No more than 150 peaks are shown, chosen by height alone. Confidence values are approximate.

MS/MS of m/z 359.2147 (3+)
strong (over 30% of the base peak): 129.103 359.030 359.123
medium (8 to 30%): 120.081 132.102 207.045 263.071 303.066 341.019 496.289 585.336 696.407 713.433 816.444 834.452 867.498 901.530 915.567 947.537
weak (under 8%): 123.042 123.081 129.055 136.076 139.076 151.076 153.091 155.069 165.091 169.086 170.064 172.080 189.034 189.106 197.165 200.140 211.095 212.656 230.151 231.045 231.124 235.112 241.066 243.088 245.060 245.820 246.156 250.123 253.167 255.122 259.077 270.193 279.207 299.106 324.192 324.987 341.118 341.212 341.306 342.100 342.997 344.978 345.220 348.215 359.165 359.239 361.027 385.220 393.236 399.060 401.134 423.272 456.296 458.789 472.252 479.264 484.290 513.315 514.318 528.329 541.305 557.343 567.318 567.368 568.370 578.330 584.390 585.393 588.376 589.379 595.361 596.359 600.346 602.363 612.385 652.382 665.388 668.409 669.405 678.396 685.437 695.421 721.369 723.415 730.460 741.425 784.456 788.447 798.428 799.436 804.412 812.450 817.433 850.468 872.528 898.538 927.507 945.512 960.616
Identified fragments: [(132.102, "y1"), (235.112, "y2"), (834.452, "y7"), (947.537, "y8"), (513.315, "b4"), (612.385, "b5"), (713.433, "b6"), (816.444, "y7-H2O"), (817.433, "y7-NH3"), (496.289, "b4-NH3"), (595.361, "b5-NH3"), (695.421, "b6-H2O"), (696.407, "b6-NH3"), (348.215, "b6-H2O²⁺"), (927.507, "b8-NH3"), (584.390, "a5"), (685.437, "a6"), (385.220, "IRD internal"), (472.252, "RDVT internal"), (484.290, "IRDV internal"), (514.318, "b4+i"), (585.393, "a5+i"), (596.359, "b5-NH3+i")]
Potential peptides: {"KIRDVTKCL": 0.99}
PTMs: none
Chemical formula: C46H86N14O13S
Theoretical neutral mass: 1074.6219 Da
Share of listed intensity explained: 21%
Cleavages seen: 7 of 8
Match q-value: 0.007

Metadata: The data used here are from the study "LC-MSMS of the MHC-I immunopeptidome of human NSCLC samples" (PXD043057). Species sampled: Homo sapiens. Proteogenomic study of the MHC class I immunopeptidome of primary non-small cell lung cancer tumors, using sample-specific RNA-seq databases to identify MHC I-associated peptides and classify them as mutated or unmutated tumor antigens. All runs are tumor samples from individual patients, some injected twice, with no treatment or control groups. The sample: material: lung tumor tissue; clinical group: non-small cell lung carcinoma; extract: MHC class I immunoprecipitation (W6/32), eluted peptides. The samples were not digested with a protease. Analysis was carried out on orbitrap.